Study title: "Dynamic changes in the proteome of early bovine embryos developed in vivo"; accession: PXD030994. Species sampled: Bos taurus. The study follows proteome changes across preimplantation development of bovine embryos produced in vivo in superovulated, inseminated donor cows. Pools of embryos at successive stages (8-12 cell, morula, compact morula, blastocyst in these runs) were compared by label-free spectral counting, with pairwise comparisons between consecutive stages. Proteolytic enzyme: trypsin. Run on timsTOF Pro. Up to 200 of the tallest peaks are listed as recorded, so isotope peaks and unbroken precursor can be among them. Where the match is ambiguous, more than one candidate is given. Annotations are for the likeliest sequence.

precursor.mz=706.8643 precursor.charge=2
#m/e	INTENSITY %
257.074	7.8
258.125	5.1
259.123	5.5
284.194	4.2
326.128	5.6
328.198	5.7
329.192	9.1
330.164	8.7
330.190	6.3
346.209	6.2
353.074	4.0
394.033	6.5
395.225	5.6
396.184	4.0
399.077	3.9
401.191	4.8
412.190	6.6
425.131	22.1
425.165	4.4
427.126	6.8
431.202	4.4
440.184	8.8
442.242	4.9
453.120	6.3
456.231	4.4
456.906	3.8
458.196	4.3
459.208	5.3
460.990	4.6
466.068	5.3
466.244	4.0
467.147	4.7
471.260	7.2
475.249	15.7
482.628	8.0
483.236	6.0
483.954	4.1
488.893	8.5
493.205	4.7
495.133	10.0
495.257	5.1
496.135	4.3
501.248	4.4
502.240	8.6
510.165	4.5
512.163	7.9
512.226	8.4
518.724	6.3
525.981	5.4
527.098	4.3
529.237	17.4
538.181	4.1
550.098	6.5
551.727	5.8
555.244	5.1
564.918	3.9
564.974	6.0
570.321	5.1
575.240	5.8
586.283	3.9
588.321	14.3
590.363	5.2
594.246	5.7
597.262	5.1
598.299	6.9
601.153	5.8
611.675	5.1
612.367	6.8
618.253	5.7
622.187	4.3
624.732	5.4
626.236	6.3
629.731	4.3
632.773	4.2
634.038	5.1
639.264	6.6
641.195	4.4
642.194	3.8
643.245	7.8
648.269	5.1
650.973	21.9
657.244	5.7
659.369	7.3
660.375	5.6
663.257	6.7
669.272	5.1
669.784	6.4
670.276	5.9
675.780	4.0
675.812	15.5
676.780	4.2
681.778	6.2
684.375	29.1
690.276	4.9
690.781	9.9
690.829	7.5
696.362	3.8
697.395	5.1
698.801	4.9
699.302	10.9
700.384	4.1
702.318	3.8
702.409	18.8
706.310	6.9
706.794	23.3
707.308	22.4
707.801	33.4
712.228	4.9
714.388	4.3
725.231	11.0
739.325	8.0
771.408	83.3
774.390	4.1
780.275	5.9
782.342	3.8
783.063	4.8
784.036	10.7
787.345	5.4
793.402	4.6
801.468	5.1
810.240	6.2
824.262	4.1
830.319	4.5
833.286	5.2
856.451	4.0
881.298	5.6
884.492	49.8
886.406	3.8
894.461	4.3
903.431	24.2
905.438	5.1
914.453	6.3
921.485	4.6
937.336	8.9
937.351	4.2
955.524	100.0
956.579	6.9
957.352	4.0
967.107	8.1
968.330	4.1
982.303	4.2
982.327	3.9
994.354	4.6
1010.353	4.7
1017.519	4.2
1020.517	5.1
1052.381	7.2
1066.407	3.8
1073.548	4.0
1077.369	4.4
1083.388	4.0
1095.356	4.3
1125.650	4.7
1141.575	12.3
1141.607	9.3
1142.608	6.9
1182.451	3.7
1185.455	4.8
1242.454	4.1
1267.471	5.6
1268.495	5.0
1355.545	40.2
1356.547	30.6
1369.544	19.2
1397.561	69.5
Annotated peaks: y3+ +GPR at 329.192, y5+ +AA at 471.260, y7+ +NV at 684.375, y8+ +S at 771.408, y9+ +L at 884.492, y10+ +A at 955.524, y11+ +W at 1141.607, b4+ at 458.196, b5+ +A at 529.237, int. AWAL at 442.242, y11+ iso1 at 1142.608
Assignment: EAAWALSNVAAGPR [confident]
Taxon: Bos taurus
Measured neutral mass: 1411.714 Da